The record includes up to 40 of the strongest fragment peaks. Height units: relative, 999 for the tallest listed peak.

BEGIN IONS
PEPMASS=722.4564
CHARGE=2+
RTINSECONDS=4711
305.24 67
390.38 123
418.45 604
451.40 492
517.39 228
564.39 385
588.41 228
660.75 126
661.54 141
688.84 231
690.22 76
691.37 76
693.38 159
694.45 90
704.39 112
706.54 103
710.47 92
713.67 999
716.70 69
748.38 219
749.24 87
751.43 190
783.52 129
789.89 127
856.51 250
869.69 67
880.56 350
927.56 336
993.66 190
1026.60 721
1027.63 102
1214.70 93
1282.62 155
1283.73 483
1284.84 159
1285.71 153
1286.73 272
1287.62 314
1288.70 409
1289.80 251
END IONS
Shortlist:
* (tmtpro)-IVAYELK(tmtpro): 99%
Mods: a TMTpro tag on the N-terminus and a TMTpro tag on K7
Molecular formula: C56[13C]14H116N10[15N]4O17
Monoisotopic mass: 1442.8994 Da
Precursor mass error: -0.8 ppm
Bond coverage: 6 of 6
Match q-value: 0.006
Peaks accounted for: 451.40 y_1; 564.39 y_2; 693.38 y_3; 856.51 y_4; 927.56 y_5; 1026.60 y_6; 418.45 b_1; 517.39 b_2; 588.41 b_3; 751.43 b_4; 880.56 b_5; 993.66 b_6; 390.38 a_1; 713.67 precursor-H2O++; 694.45 y_3 isotope; 1027.63 y_6 isotope

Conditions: Species: Homo sapiens. Digest: trypsin. The spectra come from Orbitrap Fusion Lumos, and fragmentation was by CID. The fragment scans are low resolution (about ±0.5 m/z).